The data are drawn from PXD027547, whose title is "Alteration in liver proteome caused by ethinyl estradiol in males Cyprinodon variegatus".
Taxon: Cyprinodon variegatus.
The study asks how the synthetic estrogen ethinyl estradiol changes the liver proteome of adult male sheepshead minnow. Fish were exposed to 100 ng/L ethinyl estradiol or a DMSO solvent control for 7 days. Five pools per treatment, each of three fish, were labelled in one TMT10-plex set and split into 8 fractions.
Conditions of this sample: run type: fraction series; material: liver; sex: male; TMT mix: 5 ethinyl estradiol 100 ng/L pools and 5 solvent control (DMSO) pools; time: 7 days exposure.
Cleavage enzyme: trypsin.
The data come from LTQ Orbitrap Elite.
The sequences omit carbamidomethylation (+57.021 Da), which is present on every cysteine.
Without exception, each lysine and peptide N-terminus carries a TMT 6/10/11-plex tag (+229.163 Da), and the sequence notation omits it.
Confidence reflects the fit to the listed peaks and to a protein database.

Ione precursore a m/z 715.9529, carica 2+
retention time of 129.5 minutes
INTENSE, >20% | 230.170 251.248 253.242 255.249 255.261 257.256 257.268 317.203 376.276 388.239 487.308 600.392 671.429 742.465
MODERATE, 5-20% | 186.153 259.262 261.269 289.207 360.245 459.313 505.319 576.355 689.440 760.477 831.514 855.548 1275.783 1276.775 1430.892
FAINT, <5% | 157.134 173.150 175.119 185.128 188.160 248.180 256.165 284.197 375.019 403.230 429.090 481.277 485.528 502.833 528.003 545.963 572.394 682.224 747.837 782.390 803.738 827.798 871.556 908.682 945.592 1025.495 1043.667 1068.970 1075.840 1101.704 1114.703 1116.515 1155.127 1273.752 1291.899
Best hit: SAVLAALAEK
Match confidence: confident
Mods: only the fixed ones; Formula: C59[13C]8H117N13[15N]2O18; Monoisotopic mass: 1429.8910 Da; Matched intensity: 48%; Bonds covered: 9 of 9; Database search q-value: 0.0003; Source protein: alanine transaminase (A0A3Q2CKY3); Stretches of unproven order: none
Identified fragments: 230.170 -> intact tag, 256.165 -> internal LAA, 284.197 -> internal AVL, 289.207 -> a1, 317.203 -> b1, 360.245 -> a2, 376.276 -> y1, 388.239 -> b2, 459.313 -> a3, 487.308 -> b3, 505.319 -> y2, 572.394 -> a4, 576.355 -> y3, 600.392 -> b4, 671.429 -> b5, 689.440 -> y4, 742.465 -> b6, 760.477 -> y5, 831.514 -> y6, 855.548 -> b7, 1043.667 -> y8, 1114.703 -> y9, 1430.892 -> parent